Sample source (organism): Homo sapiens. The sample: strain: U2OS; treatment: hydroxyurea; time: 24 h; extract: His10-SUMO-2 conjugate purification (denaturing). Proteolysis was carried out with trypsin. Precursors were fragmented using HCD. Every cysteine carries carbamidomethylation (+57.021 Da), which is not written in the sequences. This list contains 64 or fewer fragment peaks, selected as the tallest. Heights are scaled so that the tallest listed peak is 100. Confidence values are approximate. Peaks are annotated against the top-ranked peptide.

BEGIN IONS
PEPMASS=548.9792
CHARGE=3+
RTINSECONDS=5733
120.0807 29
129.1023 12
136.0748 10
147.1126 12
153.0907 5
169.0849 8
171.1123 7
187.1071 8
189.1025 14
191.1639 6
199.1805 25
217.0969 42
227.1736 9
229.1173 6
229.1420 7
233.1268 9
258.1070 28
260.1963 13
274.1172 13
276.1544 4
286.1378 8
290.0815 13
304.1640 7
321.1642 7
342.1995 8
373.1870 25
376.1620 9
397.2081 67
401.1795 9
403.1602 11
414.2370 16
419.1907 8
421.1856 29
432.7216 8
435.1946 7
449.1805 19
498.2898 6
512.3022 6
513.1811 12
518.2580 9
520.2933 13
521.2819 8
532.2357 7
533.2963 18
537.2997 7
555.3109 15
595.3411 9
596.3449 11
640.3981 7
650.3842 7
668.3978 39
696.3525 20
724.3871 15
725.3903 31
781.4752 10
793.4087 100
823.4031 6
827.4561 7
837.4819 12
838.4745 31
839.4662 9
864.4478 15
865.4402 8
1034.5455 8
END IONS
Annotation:
- y7, 793.4087
- y7^2, 397.2081
- b7, 668.3978
- a2, 199.1805
- y6, 696.3525
- y5, 533.2963
- y8, 864.4478
- y1, 147.1126
- y1-H2O, 129.1023
- b8, 781.4752
- immonium Y, 136.0748
- internal-PYSAV, 518.2580
- b2, 227.1736
- y8^2, 432.7216
- internal-APYS, 419.1907
- internal-DLG, 286.1378
- y10, 1034.5455
- b3, 342.1995
- a7, 640.3981
- b7-H2O, 650.3842
- b5, 512.3022
- y2, 276.1544
Peptide call: LIDLGVGLAPYSAVEK 99%
Modifications: none | Monoisotopic mass: 1643.9134 Da | Intensity explained: 42% | Source protein: Lysine-specific demethylase 5B (KDM5B, Q9UGL1)